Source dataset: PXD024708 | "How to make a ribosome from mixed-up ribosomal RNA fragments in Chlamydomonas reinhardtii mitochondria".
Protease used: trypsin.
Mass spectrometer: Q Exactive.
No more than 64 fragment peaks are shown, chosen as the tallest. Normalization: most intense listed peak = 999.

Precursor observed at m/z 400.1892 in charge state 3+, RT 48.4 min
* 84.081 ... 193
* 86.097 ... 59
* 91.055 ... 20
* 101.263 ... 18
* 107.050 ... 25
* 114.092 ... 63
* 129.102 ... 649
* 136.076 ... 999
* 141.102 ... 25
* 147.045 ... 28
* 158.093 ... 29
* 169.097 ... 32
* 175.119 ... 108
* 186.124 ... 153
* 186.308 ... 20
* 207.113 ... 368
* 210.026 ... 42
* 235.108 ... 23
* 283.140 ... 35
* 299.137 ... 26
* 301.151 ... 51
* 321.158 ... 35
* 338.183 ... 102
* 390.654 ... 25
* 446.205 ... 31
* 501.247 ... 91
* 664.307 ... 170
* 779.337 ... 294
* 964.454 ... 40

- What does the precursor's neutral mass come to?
  Neutral mass = 3 × (m/z − 1.00728) = 1197.546 Da.

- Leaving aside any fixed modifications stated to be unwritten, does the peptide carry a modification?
  Modifications to report: none.

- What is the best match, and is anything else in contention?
  AYGKDYYYR [very high, 99%]

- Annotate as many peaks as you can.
  immonium Y 136.076 | a2+ 207.113 | y5+ 779.337 | immonium K-NH3 84.081 | y4+ 664.307 | int(GK) 186.124 | y1+ 175.119 | y2+ 338.183 | y3+ 501.247 | int(GKD) 301.151 | y7+ 964.454 | y2-NH3+ 321.158 | y1-NH3+ 158.093 | b2+ 235.108

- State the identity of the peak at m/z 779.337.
  m/z 779.337 is labelled y5+, which refers to the last 5 residues (DYYYR), charge 1+.